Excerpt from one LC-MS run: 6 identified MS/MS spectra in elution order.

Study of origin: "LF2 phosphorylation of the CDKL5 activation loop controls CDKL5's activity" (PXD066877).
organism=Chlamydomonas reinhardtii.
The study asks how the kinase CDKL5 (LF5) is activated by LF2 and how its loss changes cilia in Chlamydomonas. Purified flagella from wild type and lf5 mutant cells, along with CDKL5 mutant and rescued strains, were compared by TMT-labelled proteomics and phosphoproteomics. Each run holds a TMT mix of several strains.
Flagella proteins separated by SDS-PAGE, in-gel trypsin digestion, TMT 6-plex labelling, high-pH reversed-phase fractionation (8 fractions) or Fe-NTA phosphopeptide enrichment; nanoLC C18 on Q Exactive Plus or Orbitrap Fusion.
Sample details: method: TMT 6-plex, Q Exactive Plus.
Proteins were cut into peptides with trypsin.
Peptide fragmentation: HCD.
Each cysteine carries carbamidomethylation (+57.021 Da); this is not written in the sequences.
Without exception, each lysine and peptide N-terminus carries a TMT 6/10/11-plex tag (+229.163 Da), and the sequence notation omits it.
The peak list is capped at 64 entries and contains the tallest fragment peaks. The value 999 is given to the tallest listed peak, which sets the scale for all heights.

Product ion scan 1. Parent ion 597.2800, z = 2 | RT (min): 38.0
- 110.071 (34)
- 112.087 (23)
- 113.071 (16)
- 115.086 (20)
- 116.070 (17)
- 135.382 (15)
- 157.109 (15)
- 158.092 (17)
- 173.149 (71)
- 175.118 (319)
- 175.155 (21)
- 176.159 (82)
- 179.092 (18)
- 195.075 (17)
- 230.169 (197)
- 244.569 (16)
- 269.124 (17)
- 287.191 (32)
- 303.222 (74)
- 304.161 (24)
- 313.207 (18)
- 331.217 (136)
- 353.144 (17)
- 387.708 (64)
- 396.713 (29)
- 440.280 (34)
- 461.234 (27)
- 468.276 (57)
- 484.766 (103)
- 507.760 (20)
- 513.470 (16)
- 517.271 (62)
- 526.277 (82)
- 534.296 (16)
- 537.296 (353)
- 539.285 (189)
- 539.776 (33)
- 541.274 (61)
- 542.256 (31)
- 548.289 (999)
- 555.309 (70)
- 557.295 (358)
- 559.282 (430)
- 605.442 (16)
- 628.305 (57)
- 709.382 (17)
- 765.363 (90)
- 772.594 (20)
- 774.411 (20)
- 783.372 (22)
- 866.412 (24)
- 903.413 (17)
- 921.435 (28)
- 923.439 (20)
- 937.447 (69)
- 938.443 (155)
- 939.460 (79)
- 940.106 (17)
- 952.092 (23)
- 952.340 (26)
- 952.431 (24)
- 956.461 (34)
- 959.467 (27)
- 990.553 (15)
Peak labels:
175.12	y1+
304.16	y2+
559.28	y5+
331.22	b1+
468.28	b2+
157.11	y1-H2O+
158.09	y1-NH3+
541.27	y5-H2O+
542.26	y5-NH3+
628.31	y6-H3PO4+
765.36	y7-H3PO4+
537.30	b3-H3PO4+
396.71	b6-H3PO4++
461.23	b7-H3PO4++
303.22	a1+
440.28	a2+
548.29	prec-H3PO4++
110.07	immonium H
112.09	immonium R-NH3
230.17	whole tag
Putative peptide: THS[+79.9663]PGTER (confidence 0.95)
Calculated mass: 1192.5441 Da; Bonds covered: 5 of 7; Species: Chlamydomonas reinhardtii; Stretches of unproven order: P4-T6

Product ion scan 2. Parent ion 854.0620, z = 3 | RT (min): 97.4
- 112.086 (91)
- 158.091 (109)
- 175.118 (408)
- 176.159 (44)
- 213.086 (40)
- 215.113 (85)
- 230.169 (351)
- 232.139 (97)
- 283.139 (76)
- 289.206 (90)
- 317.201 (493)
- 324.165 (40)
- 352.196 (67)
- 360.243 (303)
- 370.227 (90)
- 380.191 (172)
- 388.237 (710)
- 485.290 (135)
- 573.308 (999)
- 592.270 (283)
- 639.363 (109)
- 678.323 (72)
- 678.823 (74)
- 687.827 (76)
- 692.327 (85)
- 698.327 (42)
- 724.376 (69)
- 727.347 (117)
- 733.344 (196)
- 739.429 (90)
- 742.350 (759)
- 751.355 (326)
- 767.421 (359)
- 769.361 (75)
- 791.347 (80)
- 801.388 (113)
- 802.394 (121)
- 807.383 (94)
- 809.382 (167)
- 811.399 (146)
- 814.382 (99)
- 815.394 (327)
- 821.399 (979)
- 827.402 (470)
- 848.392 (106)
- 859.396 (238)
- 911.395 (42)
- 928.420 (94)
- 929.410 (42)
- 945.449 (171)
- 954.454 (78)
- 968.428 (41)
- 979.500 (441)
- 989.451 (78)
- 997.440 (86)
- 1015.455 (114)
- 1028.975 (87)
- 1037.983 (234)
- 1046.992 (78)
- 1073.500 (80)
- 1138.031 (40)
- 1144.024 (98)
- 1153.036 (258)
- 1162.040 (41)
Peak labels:
175.12	y1+
232.14	y2+
573.31	y7+
859.40	y11+
317.20	b1+
388.24	b2+
485.29	b3+
639.36	b5+
767.42	b6+
979.50	b8+
724.38	b13++
158.09	y1-NH3+
215.11	y2-NH3+
727.35	y9-H2O+
928.42	y12-H3PO4+
1015.46	y13-H3PO4+
678.32	y16-H3PO4++
742.35	y18-H3PO4++
989.45	y23-H3PO4++
1037.98	y24-H3PO4++
1073.50	y25-H3PO4++
370.23	b2-H2O+
945.45	b19-H3PO4++
289.21	a1+
360.24	a2+
739.43	a6+
821.40	prec-H3PO4+++
848.39	prec-NH3+++
213.09	int(PD)
283.14	int(PGQ)
380.19	int(PPGQ)
592.27	int(PPGQPD)
112.09	immonium R-NH3
230.17	whole tag
678.82	y16-H3PO4++ 13C
Putative peptide: SAPPGQPDAGPSRSS[+79.9663]GGGDGGGAVGR (confidence 0.85); SAPPGQPDAGPSRS[+79.9663]SGGGDGGGAVGR (confidence 0.10)
Calculated mass: 2559.1666 Da; Bonds covered: 11 of 25; Stretches of unproven order: P4-G5, P7-D8, A9-R13, S14-S15, G16-D19, G20-V24

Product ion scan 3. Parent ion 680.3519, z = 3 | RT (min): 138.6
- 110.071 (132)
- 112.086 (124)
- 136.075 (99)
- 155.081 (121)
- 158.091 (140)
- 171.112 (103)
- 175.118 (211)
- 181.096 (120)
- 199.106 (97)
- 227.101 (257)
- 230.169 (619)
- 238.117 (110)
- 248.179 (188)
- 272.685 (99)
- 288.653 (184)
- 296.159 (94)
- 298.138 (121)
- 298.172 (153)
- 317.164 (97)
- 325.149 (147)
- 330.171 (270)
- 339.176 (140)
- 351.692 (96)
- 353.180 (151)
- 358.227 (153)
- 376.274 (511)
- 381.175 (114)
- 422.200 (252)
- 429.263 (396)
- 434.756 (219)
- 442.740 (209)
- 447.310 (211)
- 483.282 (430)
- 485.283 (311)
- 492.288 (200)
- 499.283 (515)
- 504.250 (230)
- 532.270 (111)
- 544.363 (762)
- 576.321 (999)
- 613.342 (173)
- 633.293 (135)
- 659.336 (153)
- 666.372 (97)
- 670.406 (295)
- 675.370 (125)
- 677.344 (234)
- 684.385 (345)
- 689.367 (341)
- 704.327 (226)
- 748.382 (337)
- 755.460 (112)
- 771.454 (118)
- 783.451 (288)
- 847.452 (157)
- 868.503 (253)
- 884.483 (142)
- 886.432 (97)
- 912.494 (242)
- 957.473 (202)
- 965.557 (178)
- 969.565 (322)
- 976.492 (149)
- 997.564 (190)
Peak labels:
376.27	y1+
447.31	y2+
544.36	y3+
272.69	y3++
532.27	y8++
358.23	b2+
429.26	b3+
677.34	b5+
748.38	b6+
847.45	b7+
976.49	b8+
670.41	y5-H3PO4+
771.45	y6-H3PO4+
868.50	y7-H3PO4+
434.76	y7-H3PO4++
965.56	y8-H3PO4+
483.28	y8-H3PO4++
659.34	b5-H2O+
684.39	b6-CH4SO+
783.45	b7-CH4SO+
912.49	b8-CH4SO+
296.16	int(PPT)
353.18	int(PPTG)
230.17	whole tag
Putative peptide: GAAM[+15.9949]TAVEPPTGS[+79.9663]PAK (confidence 0.85); something else (confidence 0.15)
Calculated mass: 2038.0212 Da; Bonds covered: 9 of 15; Species: Chlamydomonas reinhardtii; Stretches of unproven order: G1-A2, M4-T5, P9-S13

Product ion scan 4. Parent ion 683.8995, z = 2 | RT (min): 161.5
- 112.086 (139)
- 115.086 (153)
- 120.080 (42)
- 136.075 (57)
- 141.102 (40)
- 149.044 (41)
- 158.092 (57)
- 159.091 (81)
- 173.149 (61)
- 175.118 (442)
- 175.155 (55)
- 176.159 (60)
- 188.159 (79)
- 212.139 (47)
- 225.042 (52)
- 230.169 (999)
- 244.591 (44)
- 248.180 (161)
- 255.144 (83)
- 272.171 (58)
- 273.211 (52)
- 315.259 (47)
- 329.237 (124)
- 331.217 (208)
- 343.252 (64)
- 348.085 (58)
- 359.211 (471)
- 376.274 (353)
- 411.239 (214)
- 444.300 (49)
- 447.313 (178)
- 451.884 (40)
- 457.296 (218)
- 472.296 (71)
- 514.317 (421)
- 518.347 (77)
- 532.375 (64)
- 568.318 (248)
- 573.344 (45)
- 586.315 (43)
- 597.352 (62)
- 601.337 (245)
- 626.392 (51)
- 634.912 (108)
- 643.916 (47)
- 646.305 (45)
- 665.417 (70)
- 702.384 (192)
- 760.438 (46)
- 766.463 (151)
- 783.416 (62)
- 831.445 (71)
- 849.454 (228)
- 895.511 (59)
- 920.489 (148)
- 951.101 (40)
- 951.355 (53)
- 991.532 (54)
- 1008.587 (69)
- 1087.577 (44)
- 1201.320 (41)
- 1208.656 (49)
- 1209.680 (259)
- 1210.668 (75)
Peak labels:
376.27	y1+
447.31	y2+
518.35	y3+
665.42	y4+
766.46	y5+
895.51	y6+
1008.59	y7+
359.21	b1+
472.30	b2+
601.34	b3+
702.38	b4+
849.45	b5+
920.49	b6+
991.53	b7+
831.45	b5-H2O+
331.22	a1+
444.30	a2+
573.34	a3+
120.08	immonium F
230.17	whole tag
Putative peptide: EIETFAAK (confidence 0.90)
Calculated mass: 1365.7910 Da; Bonds covered: 7 of 7; Stretches of unproven order: none

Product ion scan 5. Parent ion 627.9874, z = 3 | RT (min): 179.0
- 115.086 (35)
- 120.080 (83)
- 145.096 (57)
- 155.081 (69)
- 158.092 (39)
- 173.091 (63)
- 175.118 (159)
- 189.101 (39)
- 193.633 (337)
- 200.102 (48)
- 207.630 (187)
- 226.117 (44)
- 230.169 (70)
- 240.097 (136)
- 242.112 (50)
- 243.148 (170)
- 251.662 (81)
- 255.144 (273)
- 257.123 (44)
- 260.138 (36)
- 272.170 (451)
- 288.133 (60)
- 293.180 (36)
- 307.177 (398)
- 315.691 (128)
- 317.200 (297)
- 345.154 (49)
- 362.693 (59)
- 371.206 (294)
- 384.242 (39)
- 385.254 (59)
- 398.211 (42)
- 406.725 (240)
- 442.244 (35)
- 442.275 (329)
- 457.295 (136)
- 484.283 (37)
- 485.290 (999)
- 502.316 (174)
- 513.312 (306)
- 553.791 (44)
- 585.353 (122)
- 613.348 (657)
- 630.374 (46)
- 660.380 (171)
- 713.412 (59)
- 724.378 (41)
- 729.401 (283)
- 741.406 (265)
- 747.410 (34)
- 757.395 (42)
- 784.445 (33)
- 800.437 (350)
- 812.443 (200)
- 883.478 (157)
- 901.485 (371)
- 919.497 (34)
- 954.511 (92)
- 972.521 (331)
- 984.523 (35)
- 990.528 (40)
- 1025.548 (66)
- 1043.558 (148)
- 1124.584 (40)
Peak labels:
175.12	y1+
272.17	y2+
385.25	y3+
442.28	y4+
513.31	y5+
660.38	y6+
317.20	b1+
485.29	b3+
613.35	b4+
741.41	b5+
812.44	b6+
883.48	b7+
984.52	b8+
158.09	y1-NH3+
255.14	y2-NH3+
729.40	y7-H3PO4+
800.44	y8-H3PO4+
901.49	y9-H3PO4+
972.52	y10-H3PO4+
1043.56	y11-H3PO4+
724.38	b5-NH3+
1124.58	b10-H3PO4+
457.30	a3+
585.35	a4+
713.41	a5+
784.45	a6+
145.10	int(AT-CO)
155.08	int(AT-H2O)
173.09	int(AT)
200.10	int(AQ)
257.12	int(QQ)
120.08	immonium F
230.17	whole tag
Putative peptide: SPAQQAATAS[+79.9663]FAGLPR (confidence 0.99)
Calculated mass: 1880.9349 Da; Bonds covered: 13 of 15; Species: Chlamydomonas reinhardtii; Stretches of unproven order: P2-A3, A9-S10

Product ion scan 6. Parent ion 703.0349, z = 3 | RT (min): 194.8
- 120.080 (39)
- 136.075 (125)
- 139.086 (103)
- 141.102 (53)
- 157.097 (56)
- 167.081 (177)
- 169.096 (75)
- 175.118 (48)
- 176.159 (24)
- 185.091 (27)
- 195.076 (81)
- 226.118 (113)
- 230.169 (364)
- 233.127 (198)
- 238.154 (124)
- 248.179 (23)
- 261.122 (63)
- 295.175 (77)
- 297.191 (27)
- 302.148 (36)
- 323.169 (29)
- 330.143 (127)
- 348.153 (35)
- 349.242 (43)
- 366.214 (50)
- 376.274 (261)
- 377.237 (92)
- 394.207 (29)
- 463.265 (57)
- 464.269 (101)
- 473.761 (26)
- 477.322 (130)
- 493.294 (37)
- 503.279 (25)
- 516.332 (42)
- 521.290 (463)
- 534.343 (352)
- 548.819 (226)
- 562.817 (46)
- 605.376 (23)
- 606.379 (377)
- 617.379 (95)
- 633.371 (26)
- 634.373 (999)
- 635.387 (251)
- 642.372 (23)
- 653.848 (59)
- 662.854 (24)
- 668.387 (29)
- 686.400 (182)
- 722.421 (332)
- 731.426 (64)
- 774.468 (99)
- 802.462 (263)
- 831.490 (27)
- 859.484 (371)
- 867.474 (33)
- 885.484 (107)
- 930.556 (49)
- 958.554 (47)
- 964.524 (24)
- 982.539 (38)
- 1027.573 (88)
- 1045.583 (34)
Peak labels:
376.27	y1+
477.32	y2+
534.34	y3+
635.39	y4+
722.42	y5+
885.48	y6+
982.54	y7+
377.24	b1+
464.27	b2+
521.29	b3+
634.37	b4+
731.43	b5+
802.46	b6+
859.48	b7+
958.55	b8+
516.33	y3-H2O+
617.38	y4-H2O+
867.47	y6-H2O+
964.52	y7-H2O+
503.28	b3-H2O+
1027.57	b9-H3PO4+
349.24	a1+
493.29	a3+
606.38	a4+
774.47	a6+
831.49	a7+
930.56	a8+
141.10	int(PA-CO)
157.10	int(GV)
169.10	int(PA)
226.12	int(PAG)
233.13	int(PY-CO)
261.12	int(PY)
330.14	int(PYS-H2O)
348.15	int(PYS)
120.08	immonium F
136.08	immonium Y
230.17	whole tag
Putative peptide: FSGLPAGVS[+79.9663]PYSTGTK (confidence 0.99)
Calculated mass: 2106.0804 Da; Bonds covered: 15 of 15; Species: Chlamydomonas reinhardtii; Stretches of unproven order: none